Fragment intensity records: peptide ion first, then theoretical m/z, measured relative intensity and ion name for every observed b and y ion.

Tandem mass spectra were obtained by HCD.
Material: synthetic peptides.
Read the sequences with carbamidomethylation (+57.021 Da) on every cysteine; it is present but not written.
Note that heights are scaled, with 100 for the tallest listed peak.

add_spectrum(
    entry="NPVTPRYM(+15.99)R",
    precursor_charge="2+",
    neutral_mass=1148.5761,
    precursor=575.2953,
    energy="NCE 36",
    peakList={175.119: (100, "y1"), 311.171: (65, "b3"), 212.103: (43, "b2"), 518.274: (32, "y8^2"), 412.219: (15, "b4"), 738.372: (8, "y5")}
)

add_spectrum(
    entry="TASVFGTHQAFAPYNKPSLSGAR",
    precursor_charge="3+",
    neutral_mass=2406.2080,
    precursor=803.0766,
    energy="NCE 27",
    peakList={687.378: (100, "y7"), 1025.019: (46, "y19^2"), 595.320: (46, "y11^2"), 951.484: (37, "y18^2"), 1218.590: (32, "b12"), 1118.069: (19, "y21^2"), 1189.632: (19, "y11"), 173.092: (17, "b2"), 260.124: (14, "b3"), 630.838: (14, "y12^2"), 872.450: (14, "y16^2"), 1074.553: (12, "y20^2"), 1147.553: (10, "b11"), 922.974: (10, "y17^2"), 175.119: (7, "y1"), 739.891: (7, "y14^2"), 408.240: (6, "y8^2"), 1092.580: (5, "y10"), 664.330: (5, "b7"), 1000.485: (5, "b10"), 574.280: (5, "b11^2"), 465.262: (5, "y9^2"), 815.473: (5, "y8"), 359.193: (5, "b4"), 658.325: (5, "b13^2"), 609.799: (4, "b12^2"), 704.373: (4, "y13^2"), 506.261: (4, "b5"), 590.326: (4, "y6"), 1720.844: (3, "b16")}
)

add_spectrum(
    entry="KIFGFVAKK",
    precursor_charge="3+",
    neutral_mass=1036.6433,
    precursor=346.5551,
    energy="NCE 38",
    peakList={346.245: (100, "y3"), 147.113: (86, "y1"), 275.208: (79, "y2"), 445.313: (31, "y4"), 446.276: (19, "b4"), 649.403: (14, "y6"), 242.186: (9, "b2"), 593.345: (7, "b5"), 389.255: (7, "b3"), 592.382: (4, "y5"), 796.472: (4, "y7"), 173.626: (3, "y3^2"), 223.160: (2, "y4^2"), 296.694: (1, "y5^2")}
)

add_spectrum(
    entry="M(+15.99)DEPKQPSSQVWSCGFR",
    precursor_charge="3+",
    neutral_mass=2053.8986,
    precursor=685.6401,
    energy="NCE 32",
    peakList={812.351: (100, "y6"), 626.271: (53, "y5"), 911.419: (35, "y7"), 263.070: (24, "b2"), 392.112: (23, "b3"), 745.319: (18, "b6"), 539.240: (12, "y4"), 1126.510: (11, "y9"), 832.404: (9, "y14^2"), 572.751: (9, "b10^2"), 1310.595: (9, "y11"), 1039.478: (8, "y8"), 1144.494: (7, "b10"), 379.209: (7, "y3"), 175.119: (6, "y1"), 465.205: (6, "b8^2"), 508.721: (6, "b9^2"), 1016.435: (5, "b9"), 1243.562: (5, "b11"), 617.260: (4, "b5"), 421.689: (2, "b7^2"), 406.679: (2, "y6^2"), 622.285: (2, "b11^2"), 867.367: (2, "b15^2"), 929.403: (2, "b8"), 489.165: (1, "b4")}
)

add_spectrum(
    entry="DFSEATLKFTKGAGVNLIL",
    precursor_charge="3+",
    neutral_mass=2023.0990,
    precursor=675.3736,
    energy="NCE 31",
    peakList={833.925: (100, "b16^2"), 890.467: (51, "b17^2"), 245.186: (23, "y2"), 132.102: (22, "y1"), 263.103: (19, "b2"), 550.214: (11, "b5"), 350.135: (9, "b3"), 651.262: (9, "b6"), 776.904: (8, "b15^2"), 1140.557: (7, "b10"), 479.177: (6, "b4"), 764.346: (6, "b7"), 947.009: (5, "b18^2"), 1039.510: (4, "b9"), 892.441: (2, "b8")}
)